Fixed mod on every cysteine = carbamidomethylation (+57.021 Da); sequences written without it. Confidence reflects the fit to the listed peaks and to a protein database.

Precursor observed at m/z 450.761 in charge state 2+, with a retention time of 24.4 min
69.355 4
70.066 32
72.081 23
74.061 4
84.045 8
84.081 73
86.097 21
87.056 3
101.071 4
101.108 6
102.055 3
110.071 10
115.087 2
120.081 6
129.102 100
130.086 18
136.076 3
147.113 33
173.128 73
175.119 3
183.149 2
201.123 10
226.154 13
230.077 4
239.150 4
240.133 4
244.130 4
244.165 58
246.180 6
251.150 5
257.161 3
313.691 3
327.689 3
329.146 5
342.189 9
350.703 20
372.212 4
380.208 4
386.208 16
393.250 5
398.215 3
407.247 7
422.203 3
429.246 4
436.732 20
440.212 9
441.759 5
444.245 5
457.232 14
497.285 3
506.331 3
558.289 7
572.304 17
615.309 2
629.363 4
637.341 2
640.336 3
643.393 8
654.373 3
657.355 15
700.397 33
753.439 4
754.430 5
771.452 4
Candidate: SLKDNVPK (confident)
Molecular formula: C39H69N11O13; Protein match: Apolipoprotein B-100 (APOB, P04114); Position in protein: 4069-4076; Precursor neutral mass: 899.507 Da; Stretches of unproven order: none
Peak assignments:
69.355 4 none
70.066 32 immonium P
72.081 23 immonium V
74.061 4 none
84.045 8 none
84.081 73 immonium K-NH3
86.097 21 immonium L/I
87.056 3 immonium N
101.071 4 none
101.108 6 immonium K
102.055 3 none
110.071 10 none
115.087 2 none
120.081 6 none
129.102 100 y1-H2O
130.086 18 y1-NH3
136.076 3 none
147.113 33 y1
173.128 73 a2
175.119 3 none
183.149 2 none
201.123 10 b2
226.154 13 y2-H2O
230.077 4 internal-DN
239.150 4 none
240.133 4 none
244.130 4 internal-KD
244.165 58 y2
246.180 6 none
251.150 5 none
257.161 3 none
313.691 3 none
327.689 3 none
329.146 5 internal-DNV
342.189 9 y6-NH3²⁺
350.703 20 y6²⁺
372.212 4 none
380.208 4 none
386.208 16 none
393.250 5 none
398.215 3 none
407.247 7 y7²⁺
422.203 3 none
429.246 4 none
436.732 20 none
440.212 9 none
441.759 5 precursor-H2O²⁺
444.245 5 b4
457.232 14 none
497.285 3 none
506.331 3 none
558.289 7 b5
572.304 17 y5
615.309 2 none
629.363 4 a6
637.341 2 none
640.336 3 b6-NH3
643.393 8 none
654.373 3 none
657.355 15 b6
700.397 33 y6
753.439 4 none
754.430 5 none
771.452 4 none

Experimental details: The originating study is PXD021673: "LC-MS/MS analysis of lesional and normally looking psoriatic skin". Species of origin: Homo sapiens. Recorded for this sample: material: healthy skin; clinical group: healthy volunteer. Protease for the digest: trypsin. The instrument was Q Exactive, and the fragmentation method was HCD.